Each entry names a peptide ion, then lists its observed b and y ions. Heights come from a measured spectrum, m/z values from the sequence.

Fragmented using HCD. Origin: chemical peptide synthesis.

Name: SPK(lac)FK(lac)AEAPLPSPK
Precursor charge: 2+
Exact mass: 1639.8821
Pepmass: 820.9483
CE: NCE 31
"mass","rel_int","assignment"
"147.113","588","y_1"
"185.092","124","b_2"
"244.166","335","y_2"
"331.198","230","y_3"
"385.208","532","b_3"
"428.250","469","y_4"
"455.256","15","y_9²⁺"
"532.277","239","b_4"
"541.334","38","y_5"
"607.327","684","b_10²⁺"
"638.387","387","y_6"
"709.424","140","y_7"
"728.906","47","y_12²⁺"
"732.393","61","b_5"
"777.432","125","y_13²⁺"
"803.430","999","b_6"
"838.467","92","y_8"
"909.504","328","y_9"
"932.472","29","b_7"
"1003.509","142","b_8"
"1109.620","294","y_10"
"1256.688","214","y_11"
"1397.731","22","b_12"
"1456.805","14","y_12"

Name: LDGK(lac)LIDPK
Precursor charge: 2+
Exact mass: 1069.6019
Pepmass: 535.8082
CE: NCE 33
"mass","rel_int","assignment"
"147.113","92","y_1"
"229.118","121","b_2"
"244.166","999","y_2"
"286.140","17","b_3"
"359.193","101","y_3"
"393.242","3","y_6²⁺"
"421.753","5","y_7²⁺"
"472.277","60","y_4"
"486.256","213","b_4"
"585.361","154","y_5"
"599.340","104","b_5"
"712.424","9","b_6"
"785.477","25","y_6"
"827.451","17","b_7"
"842.498","210","y_7"
"957.525","192","y_8"

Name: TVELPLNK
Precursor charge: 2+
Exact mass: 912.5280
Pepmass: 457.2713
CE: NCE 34
"mass","rel_int","assignment"
"147.113","152","y_1"
"201.123","446","b_2"
"236.150","36","y_4²⁺"
"261.156","445","y_2"
"330.166","111","b_3"
"357.213","19","y_6²⁺"
"374.240","112","y_3"
"471.293","999","y_4"
"584.377","153","y_5"
"713.419","260","y_6"
"812.488","19","y_7"

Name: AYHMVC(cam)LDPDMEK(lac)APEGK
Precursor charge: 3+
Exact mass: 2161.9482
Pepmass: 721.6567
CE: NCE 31
"mass","rel_int","assignment"
"147.113","293","y_1"
"204.134","725","y_2"
"252.107","52","b_4²⁺"
"333.177","97","y_3"
"372.167","503","b_3"
"430.230","999","y_4"
"481.237","49","y_8²⁺"
"501.267","631","y_5"
"503.207","351","b_4"
"587.276","575","y_10²⁺"
"601.752","9","b_10²⁺"
"602.276","464","b_5"
"701.332","11","y_12²⁺"
"701.383","361","y_6"
"731.794","52","b_12²⁺"
"830.425","258","y_7"
"961.466","258","y_8"
"990.417","29","b_8"
"1008.929","9","b_17²⁺"
"1076.493","171","y_9"
"1087.470","8","b_9"
"1173.546","266","y_10"
"1288.573","8","y_11"

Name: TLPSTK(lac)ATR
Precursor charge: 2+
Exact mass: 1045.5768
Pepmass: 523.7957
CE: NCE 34
"mass","rel_int","assignment"
"175.119","180","y_1"
"215.139","109","b_2"
"274.164","10","y_4²⁺"
"276.167","28","y_2"
"324.687","20","y_5²⁺"
"347.204","62","y_3"
"368.203","13","y_6²⁺"
"399.224","24","b_4"
"416.730","793","y_7²⁺"
"547.320","65","y_4"
"648.367","235","y_5"
"735.400","418","y_6"
"832.452","999","y_7"

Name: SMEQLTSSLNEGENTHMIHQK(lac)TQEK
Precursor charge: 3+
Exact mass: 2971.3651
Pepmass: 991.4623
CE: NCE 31
"mass","rel_int","assignment"
"147.113","335","y_1"
"219.080","435","b_2"
"253.134","90","y_4²⁺"
"276.155","32","y_2"
"348.122","143","b_3"
"353.193","129","y_5²⁺"
"476.181","108","b_4"
"505.262","215","y_4"
"589.265","220","b_5"
"690.313","59","b_6"
"705.378","210","y_5"
"783.888","24","y_12²⁺"
"876.920","51","y_14²⁺"
"970.495","999","y_7"
"998.463","229","y_16²⁺"
"1055.005","176","y_17²⁺"
"1083.579","46","y_8"
"1098.521","295","y_18²⁺"
"1142.037","298","y_19²⁺"
"1192.561","789","y_20²⁺"
"1214.620","181","y_9"
"1249.103","505","y_21²⁺"
"1277.568","132","b_12"
"1351.679","102","y_10"
"1406.610","57","b_13"
"1452.726","51","y_11"